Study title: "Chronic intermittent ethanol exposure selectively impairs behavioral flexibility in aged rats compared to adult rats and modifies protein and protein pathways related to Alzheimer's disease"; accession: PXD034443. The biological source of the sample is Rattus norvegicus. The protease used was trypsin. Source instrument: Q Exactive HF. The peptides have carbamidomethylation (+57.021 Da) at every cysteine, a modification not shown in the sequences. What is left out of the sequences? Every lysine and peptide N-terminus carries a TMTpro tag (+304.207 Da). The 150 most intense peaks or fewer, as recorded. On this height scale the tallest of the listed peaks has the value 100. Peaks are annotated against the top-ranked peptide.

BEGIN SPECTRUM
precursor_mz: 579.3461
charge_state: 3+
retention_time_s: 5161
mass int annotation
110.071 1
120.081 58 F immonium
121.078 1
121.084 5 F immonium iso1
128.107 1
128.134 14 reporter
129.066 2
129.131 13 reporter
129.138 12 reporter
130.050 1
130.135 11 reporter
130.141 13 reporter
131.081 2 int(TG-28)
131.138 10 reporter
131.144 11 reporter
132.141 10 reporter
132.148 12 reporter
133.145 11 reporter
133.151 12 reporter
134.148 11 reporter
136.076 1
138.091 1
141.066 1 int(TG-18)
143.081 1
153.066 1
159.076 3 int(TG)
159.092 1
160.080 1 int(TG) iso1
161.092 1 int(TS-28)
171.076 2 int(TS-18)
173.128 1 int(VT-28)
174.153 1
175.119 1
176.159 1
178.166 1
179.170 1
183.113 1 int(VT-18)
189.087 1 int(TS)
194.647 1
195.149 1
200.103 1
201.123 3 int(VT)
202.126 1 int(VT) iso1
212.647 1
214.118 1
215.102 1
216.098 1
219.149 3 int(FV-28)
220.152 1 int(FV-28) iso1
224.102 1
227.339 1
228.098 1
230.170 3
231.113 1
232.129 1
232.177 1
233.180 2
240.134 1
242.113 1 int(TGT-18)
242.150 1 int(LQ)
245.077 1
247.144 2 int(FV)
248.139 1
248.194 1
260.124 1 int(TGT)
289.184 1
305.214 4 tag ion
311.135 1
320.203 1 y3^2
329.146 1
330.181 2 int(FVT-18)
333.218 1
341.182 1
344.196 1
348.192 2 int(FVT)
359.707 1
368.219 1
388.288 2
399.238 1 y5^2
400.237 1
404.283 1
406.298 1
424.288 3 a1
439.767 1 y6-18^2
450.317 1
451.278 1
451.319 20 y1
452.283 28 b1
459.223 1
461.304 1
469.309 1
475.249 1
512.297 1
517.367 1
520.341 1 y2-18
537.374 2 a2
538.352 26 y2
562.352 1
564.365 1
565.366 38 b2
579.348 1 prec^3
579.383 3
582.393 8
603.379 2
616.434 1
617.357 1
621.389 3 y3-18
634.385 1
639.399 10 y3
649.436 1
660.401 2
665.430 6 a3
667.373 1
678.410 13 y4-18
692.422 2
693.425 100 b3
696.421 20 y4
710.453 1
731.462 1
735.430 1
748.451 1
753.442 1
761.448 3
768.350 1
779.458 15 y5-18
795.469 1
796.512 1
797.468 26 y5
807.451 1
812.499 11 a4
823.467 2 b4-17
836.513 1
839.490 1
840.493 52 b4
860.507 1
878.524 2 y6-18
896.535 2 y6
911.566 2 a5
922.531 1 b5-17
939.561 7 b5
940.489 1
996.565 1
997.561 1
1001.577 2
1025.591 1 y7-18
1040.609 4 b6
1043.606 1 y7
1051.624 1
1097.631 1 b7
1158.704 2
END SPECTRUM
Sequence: FLQFVTGTSK, probability 99%
Modified residues: only the fixed ones; Calculated mass: 1735.0166 Da; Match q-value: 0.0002; Precursor neutral mass: 1735.016 Da; Residues whose order the peaks leave open: none